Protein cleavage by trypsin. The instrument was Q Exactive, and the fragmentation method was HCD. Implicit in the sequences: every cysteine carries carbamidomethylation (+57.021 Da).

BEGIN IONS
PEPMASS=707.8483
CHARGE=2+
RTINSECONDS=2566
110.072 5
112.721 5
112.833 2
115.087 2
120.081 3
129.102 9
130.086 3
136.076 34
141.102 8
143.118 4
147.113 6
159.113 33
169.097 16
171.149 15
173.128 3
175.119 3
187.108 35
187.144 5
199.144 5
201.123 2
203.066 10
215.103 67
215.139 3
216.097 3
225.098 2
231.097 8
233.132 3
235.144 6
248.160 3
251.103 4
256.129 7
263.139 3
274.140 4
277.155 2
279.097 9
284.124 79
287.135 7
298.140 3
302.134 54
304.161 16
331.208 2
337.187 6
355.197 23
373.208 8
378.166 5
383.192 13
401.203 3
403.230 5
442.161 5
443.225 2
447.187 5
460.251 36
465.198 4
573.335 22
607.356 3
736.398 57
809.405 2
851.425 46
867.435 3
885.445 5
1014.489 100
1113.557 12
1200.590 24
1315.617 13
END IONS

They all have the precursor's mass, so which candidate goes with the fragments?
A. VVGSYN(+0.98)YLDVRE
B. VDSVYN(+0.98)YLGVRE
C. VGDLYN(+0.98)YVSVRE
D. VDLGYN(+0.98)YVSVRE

B, VDSVYN(+0.98)YLGVRE. For the b and y ions, the match counts are 4 for A, 13 for B, 4 for C and 6 for D.

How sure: 99%
Explained peaks:
- y8, 1014.489
- b3-H2O, 284.124
- b2, 215.103
- y6, 736.398
- b3, 302.134
- y7, 851.425
- y4, 460.251
- a2, 187.108
- Y immonium, 136.076
- y10, 1200.590
- y5, 573.335
- y2, 304.161
- b4-H2O, 383.192
- y11, 1315.617
- y9, 1113.557
- DS internal, 203.066
- YN(+0.98) internal, 279.097
- a4, 373.208
- y2-NH3, 287.135
- VY-CO internal, 235.144
- YN(+0.98)Y internal, 442.161
- VYN(+0.98) internal, 378.166
- y3, 403.230
- DSVY internal, 465.198
- YN(+0.98)-CO internal, 251.103
- a3, 274.140
- b4, 401.203
- VY internal, 263.139
- y4-NH3, 443.225
- YL internal, 277.155